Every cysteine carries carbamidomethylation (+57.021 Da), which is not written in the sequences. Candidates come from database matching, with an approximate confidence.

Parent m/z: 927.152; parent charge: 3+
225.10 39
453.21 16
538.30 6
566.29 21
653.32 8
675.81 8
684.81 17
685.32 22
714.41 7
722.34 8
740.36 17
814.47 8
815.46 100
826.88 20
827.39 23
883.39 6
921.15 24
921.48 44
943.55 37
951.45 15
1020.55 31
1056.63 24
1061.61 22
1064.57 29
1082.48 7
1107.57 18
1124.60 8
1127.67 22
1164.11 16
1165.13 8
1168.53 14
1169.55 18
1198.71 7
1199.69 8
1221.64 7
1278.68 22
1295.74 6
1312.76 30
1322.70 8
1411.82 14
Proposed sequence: HSLDLSSPNMANTVNAALKPLETLSR (prob. 0.99)
Mods: none | Theoretical neutral mass: 2778.4334 Da | Matched intensity: 78% | Order not shown by the fragments: H1-S2, P8-N9, A11-T13, P20-R26
Peak annotations: 225.10 b2; 453.21 b4; 566.29 b5; 653.32 b6; 675.81 b13-H2O 2+; 684.81 b13 2+; 685.32 b13 2+ 13C; 722.34 b7-H2O; 740.36 b7; 815.46 y7; 826.88 b16 2+; 827.39 b16 2+ 13C; 921.15 parent-H2O 3+; 921.48 parent-NH3 3+; 943.55 y8; 951.45 b9; 1020.55 y19 2+; 1056.63 y9; 1082.48 b10; 1107.57 y21 2+; 1127.67 y10; 1164.11 y22 2+; 1198.71 y11; 1221.64 y23 2+; 1295.74 y12-NH3; 1312.76 y12; 1411.82 y13

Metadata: The sample originates from Homo sapiens. Conditions of this sample: run type: fraction series; strain: Hep3B; material: cells; health: hepatocellular carcinoma; method: Q Exactive, data-dependent LC-MS/MS; fraction: fraction 17. Peptide fragmentation: HCD.